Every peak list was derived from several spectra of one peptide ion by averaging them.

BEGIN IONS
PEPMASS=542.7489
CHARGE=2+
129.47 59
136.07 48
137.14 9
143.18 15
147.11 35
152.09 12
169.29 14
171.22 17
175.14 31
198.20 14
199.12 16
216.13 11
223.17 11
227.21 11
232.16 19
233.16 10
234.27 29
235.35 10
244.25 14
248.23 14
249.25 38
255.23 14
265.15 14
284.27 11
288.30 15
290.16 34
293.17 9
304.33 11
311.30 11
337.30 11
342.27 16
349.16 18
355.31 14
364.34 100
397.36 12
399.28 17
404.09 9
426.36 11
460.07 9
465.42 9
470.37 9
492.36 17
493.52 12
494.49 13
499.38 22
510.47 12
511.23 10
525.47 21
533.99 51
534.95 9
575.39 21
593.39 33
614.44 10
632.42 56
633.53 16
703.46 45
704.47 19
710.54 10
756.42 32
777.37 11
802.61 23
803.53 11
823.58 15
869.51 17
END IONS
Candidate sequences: {"QSLYTSDDR": "99%"}
PTMs: none
Molecular formula: C44H69N13O19
Intensity explained: 27%
Labelled peaks: 136.07: Y immonium; 175.14: y1; 198.20: b2-H2O; 199.12: b2-NH3; 216.13: b2; 290.16: y2; 311.30: b3-H2O; 492.36: b4 or y4; 533.99: prec-H2O++; 575.39: b5-H2O; 593.39: y5; 756.42: y6; 777.37: b7-H2O; 869.51: y7

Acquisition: Biological source: Zea mays. Fragmentation was done with HCD. Low-resolution MS/MS; allow 0.5 m/z on fragment masses.